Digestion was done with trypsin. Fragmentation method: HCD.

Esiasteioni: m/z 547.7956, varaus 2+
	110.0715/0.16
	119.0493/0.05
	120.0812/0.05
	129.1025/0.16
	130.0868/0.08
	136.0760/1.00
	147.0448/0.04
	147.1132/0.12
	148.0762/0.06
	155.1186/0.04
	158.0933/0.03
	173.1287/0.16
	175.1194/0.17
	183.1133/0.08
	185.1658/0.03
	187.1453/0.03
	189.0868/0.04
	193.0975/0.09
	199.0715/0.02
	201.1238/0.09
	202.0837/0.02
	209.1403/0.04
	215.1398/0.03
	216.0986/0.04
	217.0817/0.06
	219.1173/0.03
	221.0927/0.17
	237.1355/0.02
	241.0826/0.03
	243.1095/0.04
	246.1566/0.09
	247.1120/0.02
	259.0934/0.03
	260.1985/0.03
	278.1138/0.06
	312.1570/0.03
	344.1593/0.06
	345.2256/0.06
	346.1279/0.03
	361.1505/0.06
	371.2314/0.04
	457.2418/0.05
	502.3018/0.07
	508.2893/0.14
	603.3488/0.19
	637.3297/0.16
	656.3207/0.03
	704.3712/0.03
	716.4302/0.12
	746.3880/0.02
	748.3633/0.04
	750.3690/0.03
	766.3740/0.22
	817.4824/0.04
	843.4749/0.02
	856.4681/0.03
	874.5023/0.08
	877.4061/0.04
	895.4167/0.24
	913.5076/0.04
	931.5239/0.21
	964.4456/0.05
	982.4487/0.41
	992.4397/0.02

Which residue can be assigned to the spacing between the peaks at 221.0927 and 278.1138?
A gap of 57.0211 fits glycine (G), residue mass 57.0215.

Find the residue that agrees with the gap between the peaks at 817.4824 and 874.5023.
The spacing comes out at 57.0199. That corresponds to glycine (G), residue mass 57.0215.

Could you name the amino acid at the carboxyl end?
Lysine, i.e. K.

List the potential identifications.
YGGTITNQIK
Estimated confidence: confident, 99%

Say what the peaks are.
147.1132 y(1)+ +K, 260.1985 y(2)+ +I, 502.3018 y(4)+ +NQ, 603.3488 y(5)+ +T, 716.4302 y(6)+ +I, 817.4824 y(7)+ +T, 874.5023 y(8)+ +G, 931.5239 y(9)+ +G, 221.0927 b(2)+ +YG, 278.1138 b(3)+ +G, 129.1025 y(1)-H2O+, 130.0868 y(1)-NH3+, 371.2314 y(3)-NH3+, 913.5076 y(9)-H2O+, 361.1505 b(4)-H2O+, 193.0975 a(2)+, 187.1453 int TI-CO, 215.1398 int TI, 216.0986 int TN, 243.1095 int NQ, 344.1593 int TNQ, 457.2418 int ITNQ, 136.0760 Imm-Y

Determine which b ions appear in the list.
b2 and b3.